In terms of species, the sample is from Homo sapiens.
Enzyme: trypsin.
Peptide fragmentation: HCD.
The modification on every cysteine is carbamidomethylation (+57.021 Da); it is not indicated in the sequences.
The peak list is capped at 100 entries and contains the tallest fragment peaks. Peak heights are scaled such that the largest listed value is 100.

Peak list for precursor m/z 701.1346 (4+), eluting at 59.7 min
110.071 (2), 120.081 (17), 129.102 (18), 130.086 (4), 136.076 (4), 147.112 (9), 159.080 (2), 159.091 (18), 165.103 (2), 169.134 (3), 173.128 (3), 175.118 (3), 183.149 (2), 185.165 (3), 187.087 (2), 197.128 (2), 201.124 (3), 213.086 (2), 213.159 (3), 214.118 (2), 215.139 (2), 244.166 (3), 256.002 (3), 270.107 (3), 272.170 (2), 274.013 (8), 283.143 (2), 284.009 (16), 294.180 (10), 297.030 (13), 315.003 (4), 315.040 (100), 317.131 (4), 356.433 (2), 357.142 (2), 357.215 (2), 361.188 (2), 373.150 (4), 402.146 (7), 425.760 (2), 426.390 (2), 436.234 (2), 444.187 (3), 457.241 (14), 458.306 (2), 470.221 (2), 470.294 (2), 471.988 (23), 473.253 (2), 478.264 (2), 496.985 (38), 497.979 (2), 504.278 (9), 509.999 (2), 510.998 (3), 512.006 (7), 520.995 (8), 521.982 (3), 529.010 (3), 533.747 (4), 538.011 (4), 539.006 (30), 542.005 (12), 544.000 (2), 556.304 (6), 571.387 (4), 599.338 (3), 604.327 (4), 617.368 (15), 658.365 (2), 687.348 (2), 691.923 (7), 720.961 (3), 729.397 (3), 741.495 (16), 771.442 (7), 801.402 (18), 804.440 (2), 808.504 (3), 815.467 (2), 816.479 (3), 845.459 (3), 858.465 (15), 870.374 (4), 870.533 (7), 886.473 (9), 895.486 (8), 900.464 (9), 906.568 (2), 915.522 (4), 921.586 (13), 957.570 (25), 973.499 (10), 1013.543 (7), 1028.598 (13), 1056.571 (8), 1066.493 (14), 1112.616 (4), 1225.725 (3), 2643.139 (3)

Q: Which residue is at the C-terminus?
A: K, lysine.

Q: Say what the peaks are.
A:
y1	147.112
y2	294.180
y3	457.241
y4	556.304
y5	687.348
y6	801.402
y7	900.464
y8	1013.543
y9	1112.616
y10	1225.725
y13++	771.442
y15++	858.465
y18+++	658.365
b3	357.215
b4	470.294
b5	617.368
b8	886.473
b9	973.499
b16++	845.459
y1-H2O	129.102
y1-NH3	130.086
internal-PDG	270.107
internal-PDGS	357.142
internal-PDGSI	470.221
internal-KDLF	504.278
Imm-F	120.081
Imm-Y	136.076

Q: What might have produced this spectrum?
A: IKDLFPDGSISSSTKLVLVNMVYFK
Chance of being right: 99%

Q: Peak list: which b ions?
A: b3, b4, b5, b8, b9 and b16.